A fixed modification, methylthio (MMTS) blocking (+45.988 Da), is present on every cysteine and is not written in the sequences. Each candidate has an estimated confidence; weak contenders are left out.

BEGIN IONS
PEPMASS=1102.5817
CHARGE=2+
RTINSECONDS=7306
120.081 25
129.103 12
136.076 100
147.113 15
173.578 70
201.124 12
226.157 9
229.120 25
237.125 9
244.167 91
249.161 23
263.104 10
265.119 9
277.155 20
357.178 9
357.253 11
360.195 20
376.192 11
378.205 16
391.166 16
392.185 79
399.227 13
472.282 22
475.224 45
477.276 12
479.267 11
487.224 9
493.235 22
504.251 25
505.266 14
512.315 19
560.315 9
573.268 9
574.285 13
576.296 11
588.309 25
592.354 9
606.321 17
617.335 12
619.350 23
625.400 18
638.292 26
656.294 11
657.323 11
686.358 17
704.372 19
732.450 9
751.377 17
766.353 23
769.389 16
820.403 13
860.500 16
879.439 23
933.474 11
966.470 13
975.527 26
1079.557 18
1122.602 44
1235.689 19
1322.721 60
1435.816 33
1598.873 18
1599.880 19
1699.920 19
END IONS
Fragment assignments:
y1+: 147.113
y2+: 244.167
y3+: 357.253
y4+: 472.282
y5+: 619.350
y6+: 732.450
y7+: 860.500
y8+: 975.527
y9+: 1122.602
y10+: 1235.689
y11+: 1322.721
y12+: 1435.816
y13+: 1598.873
y14+: 1699.920
b2+: 229.120
b3+: 392.185
b4+: 505.266
b5+: 606.321
b6+: 769.389
y1-H2O+: 129.103
y2-H2O+: 226.157
b5-H2O+: 588.309
b6-H2O+: 751.377
a2+: 201.124
a4+: 477.276
TY-CO internal: 237.125
YI-CO internal: 249.161
FD internal: 263.104
TY internal: 265.119
YI internal: 277.155
YIT-H2O internal: 360.195
IFD internal: 376.192
YIT internal: 378.205
FDQ internal: 391.166
DYIT internal: 493.235
IFDQ internal: 504.251
imm(F): 120.081
imm(Y): 136.076
y13+ 13C: 1599.880
Putative IDs:
  LDYITYLSIFDQLFDIPK: 0.99
Chemical formula: C107H158N20O30; Error: +1.6 ppm; Intensity explained: 69%; Backbone bonds with an ion: 16 of 17; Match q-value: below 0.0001; Taxon: Mus musculus; Precursor neutral mass: 2203.149 Da; Residues whose order the peaks leave open: L1-D2

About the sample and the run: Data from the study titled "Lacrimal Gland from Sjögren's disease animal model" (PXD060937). The sample under study is from Mus musculus. Enzyme used for proteolysis: trypsin. Instrument: Orbitrap Fusion ETD (fragmentation by HCD).